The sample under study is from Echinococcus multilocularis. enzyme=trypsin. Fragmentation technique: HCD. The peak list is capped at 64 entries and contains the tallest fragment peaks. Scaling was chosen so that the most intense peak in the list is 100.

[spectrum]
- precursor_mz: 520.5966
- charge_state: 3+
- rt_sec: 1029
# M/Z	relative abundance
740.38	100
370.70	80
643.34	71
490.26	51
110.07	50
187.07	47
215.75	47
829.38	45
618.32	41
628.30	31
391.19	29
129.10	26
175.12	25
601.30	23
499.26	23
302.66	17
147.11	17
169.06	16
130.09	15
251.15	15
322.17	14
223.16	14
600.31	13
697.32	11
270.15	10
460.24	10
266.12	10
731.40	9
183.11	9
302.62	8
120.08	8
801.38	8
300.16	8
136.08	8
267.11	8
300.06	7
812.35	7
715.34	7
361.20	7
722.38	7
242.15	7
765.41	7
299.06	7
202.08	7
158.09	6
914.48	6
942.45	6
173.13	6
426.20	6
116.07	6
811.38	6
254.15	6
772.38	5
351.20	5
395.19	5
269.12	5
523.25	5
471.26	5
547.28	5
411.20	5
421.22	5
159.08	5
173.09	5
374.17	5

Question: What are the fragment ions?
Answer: 175.12: y1 +R, 391.19: y3 +SE, 490.26: y4 +V, 618.32: y5 +Q, 731.40: y6 +L, 499.26: b5, 628.30: b6 +E, 715.34: b7 +S, 829.38: b8 +N, 942.45: b9 +L, 158.09: y1-NH3, 374.17: y3-NH3, 600.31: y5-H2O, 601.30: y5-NH3, 697.32: b7-H2O, 812.35: b8-NH3, 471.26: a5, 801.38: a8

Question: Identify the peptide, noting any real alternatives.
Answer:
  AREAAESNLQVSER - 99%